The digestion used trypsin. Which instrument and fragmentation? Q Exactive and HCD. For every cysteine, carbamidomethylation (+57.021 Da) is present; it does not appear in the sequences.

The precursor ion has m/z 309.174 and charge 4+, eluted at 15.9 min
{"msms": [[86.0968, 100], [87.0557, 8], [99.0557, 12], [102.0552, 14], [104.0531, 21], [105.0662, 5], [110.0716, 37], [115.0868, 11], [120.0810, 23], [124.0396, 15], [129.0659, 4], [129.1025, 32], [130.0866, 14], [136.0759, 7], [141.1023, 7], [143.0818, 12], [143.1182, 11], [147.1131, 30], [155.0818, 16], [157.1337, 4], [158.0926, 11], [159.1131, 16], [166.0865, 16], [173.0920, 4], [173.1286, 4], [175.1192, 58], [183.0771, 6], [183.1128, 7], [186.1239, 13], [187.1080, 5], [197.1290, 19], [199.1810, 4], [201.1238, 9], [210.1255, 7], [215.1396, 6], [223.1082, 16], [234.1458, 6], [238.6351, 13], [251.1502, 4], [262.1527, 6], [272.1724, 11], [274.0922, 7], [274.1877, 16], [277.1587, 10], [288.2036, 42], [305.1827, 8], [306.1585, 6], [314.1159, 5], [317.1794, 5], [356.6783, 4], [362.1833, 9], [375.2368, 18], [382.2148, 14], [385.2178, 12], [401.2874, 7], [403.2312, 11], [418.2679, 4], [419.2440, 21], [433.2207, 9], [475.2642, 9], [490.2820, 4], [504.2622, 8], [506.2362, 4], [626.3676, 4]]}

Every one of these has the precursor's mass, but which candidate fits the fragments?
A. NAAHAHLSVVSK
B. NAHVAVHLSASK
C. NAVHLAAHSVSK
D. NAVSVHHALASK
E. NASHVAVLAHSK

D fits best. b and y ions matched in the spectrum: 2 for A, 3 for B, 4 for C, 8 for D and 2 for E.

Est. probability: 0.99
Peak labels: {"y1": 147.11, "y2": 234.15, "y3": 305.18, "y4": 418.27, "y6": 626.37, "y7 2+": 382.21, "y9 2+": 475.26, "y9 3+": 317.18, "y1-H2O": 129.10, "y1-NH3": 130.09, "y4-NH3 2+": 201.12, "a1": 87.06, "a2": 158.09, "imm(L/I)": 86.10, "imm(H)": 110.07}